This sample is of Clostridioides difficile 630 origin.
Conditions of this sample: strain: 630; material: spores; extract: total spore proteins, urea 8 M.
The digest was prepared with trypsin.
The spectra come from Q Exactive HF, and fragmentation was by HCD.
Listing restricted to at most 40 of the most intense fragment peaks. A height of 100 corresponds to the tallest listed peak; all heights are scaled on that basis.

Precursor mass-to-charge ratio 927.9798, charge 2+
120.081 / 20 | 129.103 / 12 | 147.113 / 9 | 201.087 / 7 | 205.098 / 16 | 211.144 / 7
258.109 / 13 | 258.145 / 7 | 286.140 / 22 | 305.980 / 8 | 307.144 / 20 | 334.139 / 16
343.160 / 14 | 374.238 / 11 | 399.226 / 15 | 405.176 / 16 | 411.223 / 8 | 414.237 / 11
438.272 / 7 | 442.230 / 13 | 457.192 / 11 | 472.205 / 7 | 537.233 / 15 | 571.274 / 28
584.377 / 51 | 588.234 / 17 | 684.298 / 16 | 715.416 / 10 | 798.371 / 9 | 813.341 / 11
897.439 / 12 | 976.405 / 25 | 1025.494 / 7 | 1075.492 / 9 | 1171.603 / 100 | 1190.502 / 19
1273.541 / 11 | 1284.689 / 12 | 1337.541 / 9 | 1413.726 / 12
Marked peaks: 147.113 y1 +K, 374.238 y3 +VQ, 584.377 y5 +PI, 715.416 y6 +M, 1171.603 y10, 1284.689 y11 +I, 1413.726 y12 +E, 286.140 b3 +GDL, 343.160 b4 +G, 442.230 b5 +V, 571.274 b6 +E, 129.103 y1-18, 258.145 a3, 414.237 a5, 211.144 int. IP, 399.226 int. LGVE, 438.272 int. PIVQ, 457.192 int. PTEE, 588.234 int. PTEEM
Leading candidate: GDLGVEIPTEEMPIVQK (high, 99%)
Mass error: +0.3 ppm | Matched intensity: 57% | Bonds covered: 9 of 16 | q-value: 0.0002 | Species: Clostridioides difficile | Neutral mass: 1853.945 Da | Stretches of unproven order: G1-L3, P8-E11, P13-I14, V15-Q16
Looks chimeric with: FGEALM(+15.99)DVYEFTEC(+57.02)K (2+, m/z 927.90): 205.098 b2, 307.144 y2, 334.139 b3, 405.176 b4, 537.233 y4, 684.298 y5, 813.341 y6, 976.405 y7, 1190.502 y9, 1337.541 y10